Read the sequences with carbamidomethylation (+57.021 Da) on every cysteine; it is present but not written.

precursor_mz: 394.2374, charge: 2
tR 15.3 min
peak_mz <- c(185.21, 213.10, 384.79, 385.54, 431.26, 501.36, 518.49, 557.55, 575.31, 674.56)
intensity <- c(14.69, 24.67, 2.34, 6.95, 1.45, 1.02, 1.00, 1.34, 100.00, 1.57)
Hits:
1. LVGSANVK: secure
Mods: none
Elemental formula: C34H62N10O11
Monoisotopic mass: 786.4600 Da
Precursor error: +0.4 ppm
Precursor neutral mass: 786.460 Da
Order not shown by the fragments: L1-V2, G3-K8
Ion assignments: 575.31: y6, 213.10: b2, 185.21: a2

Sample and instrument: Sample source (organism): Verticillium longisporum. Sample details: strain: Vl43; material: culture supernatant (exoproteome); medium: simulated xylem medium; time: 4 days in test medium after 4 days pre-culture. The peptides result from digestion with trypsin. Instrument = LTQ Orbitrap Velos; fragmentation = CID. Fragments were measured at unit resolution, so match them within 0.5 m/z.